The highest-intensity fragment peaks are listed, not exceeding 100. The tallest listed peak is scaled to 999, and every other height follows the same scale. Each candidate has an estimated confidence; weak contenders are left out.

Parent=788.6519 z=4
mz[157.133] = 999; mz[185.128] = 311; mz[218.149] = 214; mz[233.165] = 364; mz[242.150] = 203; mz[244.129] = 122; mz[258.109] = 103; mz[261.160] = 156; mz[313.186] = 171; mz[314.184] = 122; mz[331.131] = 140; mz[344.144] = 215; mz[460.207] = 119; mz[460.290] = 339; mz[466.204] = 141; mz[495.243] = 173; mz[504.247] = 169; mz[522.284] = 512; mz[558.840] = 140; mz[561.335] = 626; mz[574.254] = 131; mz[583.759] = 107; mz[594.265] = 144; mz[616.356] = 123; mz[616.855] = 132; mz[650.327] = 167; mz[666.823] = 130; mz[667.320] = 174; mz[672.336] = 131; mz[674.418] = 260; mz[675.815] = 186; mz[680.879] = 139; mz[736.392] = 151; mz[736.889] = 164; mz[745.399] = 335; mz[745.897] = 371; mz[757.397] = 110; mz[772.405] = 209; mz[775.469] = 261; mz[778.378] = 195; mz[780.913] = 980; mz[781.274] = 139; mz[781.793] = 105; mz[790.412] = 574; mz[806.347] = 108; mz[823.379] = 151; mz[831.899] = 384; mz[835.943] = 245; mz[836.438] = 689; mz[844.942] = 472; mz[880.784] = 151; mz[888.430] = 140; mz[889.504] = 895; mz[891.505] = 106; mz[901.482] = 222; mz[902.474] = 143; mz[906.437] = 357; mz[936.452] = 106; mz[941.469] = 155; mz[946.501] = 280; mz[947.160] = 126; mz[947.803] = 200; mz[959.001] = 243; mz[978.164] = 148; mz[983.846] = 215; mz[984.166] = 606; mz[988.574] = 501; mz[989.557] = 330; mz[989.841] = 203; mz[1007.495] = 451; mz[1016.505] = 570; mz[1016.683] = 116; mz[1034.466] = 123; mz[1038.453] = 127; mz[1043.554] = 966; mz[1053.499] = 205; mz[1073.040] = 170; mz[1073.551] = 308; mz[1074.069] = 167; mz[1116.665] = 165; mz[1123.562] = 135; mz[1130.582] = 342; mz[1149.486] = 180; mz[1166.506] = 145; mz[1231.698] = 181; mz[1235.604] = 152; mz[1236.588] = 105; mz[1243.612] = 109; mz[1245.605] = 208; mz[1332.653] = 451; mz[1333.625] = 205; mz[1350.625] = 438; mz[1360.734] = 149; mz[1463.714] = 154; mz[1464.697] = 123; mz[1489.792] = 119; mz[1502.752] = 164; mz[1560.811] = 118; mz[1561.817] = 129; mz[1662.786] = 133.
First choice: ALQEAHQQTLDDLQAEEDKVNTLTK[GG]AK - high
Theoretical neutral mass: 3150.5793 Da | Precursor mass error: -0.3 ppm | Bond coverage: 22 of 26 | Precursor neutral mass: 3150.578 Da | Order taken from the database: A1-L2, E4-H6, A26-K27
Marked peaks: y2 218.149, y3 460.290, y4 561.335, y5 674.418, y6 775.469, y7 889.504, y8 988.574, y9 1116.665, y9++ 558.840, y10 1231.698, y10++ 616.356, y11 1360.734, y11++ 680.879, y12 1489.792, y12++ 745.399, y13 1560.811, y13++ 780.913, y14++ 844.942, y15++ 901.482, y16++ 959.001, y17++ 1016.505, y18++ 1073.040, y19++ 1123.562, y25+++ 989.841, b2 185.128, b3 313.186, b6 650.327, b7 778.378, b8 906.437, b9 1007.495, b9++ 504.247, b11 1235.604, b12 1350.625, b12++ 675.815, b13 1463.714, b15 1662.786, b15++ 831.899, y12-H2O++ 736.392, y12-NH3++ 736.889, y13-NH3++ 772.405, y14-H2O++ 835.943, y14-NH3++ 836.438, b8-H2O 888.430, b9-H2O++ 495.243, b12-NH3 1333.625, b12-H2O++ 666.823, b15-NH3++ 823.379, a2 157.133, int. LQ 242.150, int. DK 244.129, int. QE 258.109, int. K[GG]A 314.184, int. LDD 344.144, int. QEAH 466.204, y10++ isotope 616.855, b12-H2O++ isotope 667.320, y12++ isotope 745.897, y18++ isotope 1073.551, y13 isotope 1561.817

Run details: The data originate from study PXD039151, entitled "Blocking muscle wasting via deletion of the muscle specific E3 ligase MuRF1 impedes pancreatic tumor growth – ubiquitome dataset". Source species: Mus musculus. The sample: material: tibialis anterior muscle (pooled); extract: diGly (K-ε-GG) ubiquitin remnant peptide enrichment. Digestion protease: trypsin. The instrument was Orbitrap Fusion Lumos, and the fragmentation method was HCD.